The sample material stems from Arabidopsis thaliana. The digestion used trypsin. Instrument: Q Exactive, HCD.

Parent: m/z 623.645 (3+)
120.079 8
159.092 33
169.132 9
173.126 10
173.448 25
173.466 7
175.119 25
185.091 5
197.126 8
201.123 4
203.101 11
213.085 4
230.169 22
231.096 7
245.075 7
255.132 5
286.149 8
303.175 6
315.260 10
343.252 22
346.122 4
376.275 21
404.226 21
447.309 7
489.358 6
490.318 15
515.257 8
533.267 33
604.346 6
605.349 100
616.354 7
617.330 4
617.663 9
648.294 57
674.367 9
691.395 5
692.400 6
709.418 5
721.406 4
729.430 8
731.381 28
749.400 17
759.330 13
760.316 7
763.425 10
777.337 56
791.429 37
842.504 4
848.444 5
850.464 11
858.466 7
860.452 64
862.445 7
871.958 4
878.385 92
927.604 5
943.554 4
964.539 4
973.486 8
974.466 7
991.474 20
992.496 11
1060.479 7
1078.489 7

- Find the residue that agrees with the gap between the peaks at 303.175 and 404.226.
  Peak-to-peak difference 101.051; matches threonine (T), residue mass 101.048.

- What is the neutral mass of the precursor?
  1867.913 Da, i.e. (m/z − 1.00728) × 3.

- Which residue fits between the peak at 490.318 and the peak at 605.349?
  Gap 115.031: aspartate (D), residue mass 115.027.

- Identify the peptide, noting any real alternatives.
  (tmt)-IFDWSLTEDETQR
Match confidence: very strong

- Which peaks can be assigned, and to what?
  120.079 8 F immonium
159.092 33 W immonium
169.132 9 ?
173.126 10 internal SL-28
173.448 25 ?
173.466 7 ?
175.119 25 y1
185.091 5 ?
197.126 8 ?
201.123 4 internal SL
203.101 11 internal TE-28
213.085 4 internal TE-18
230.169 22 intact tag
231.096 7 internal TE
245.075 7 internal ED
255.132 5 ?
286.149 8 y2-17
303.175 6 y2
315.260 10 a1
343.252 22 b1
346.122 4 internal TED
376.275 21 ?
404.226 21 y3
447.309 7 ?
489.358 6 ?
490.318 15 b2
515.257 8 y4-18
533.267 33 y4
604.346 6 ?
605.349 100 b3
616.354 7 ?
617.330 4 ?
617.663 9 ?
648.294 57 y5
674.367 9 ?
691.395 5 ?
692.400 6 ?
709.418 5 ?
721.406 4 ?
729.430 8 ?
731.381 28 ?
749.400 17 ?
759.330 13 y6-18
760.316 7 y6-17
763.425 10 ?
777.337 56 y6
791.429 37 b4
842.504 4 ?
848.444 5 ?
850.464 11 ?
858.466 7 ?
860.452 64 b5-18
862.445 7 ?
871.958 4 ?
878.385 92 y7
927.604 5 ?
943.554 4 ?
964.539 4 ?
973.486 8 ?
974.466 7 ?
991.474 20 y8
992.496 11 ?
1060.479 7 ?
1078.489 7 ?

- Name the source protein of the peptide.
  NADP-dependent oxidoreductase domain-containing protein (At1g59960, A0A654EL92), residues 280 to 292; the same sequence is also encoded elsewhere (other genes: 3).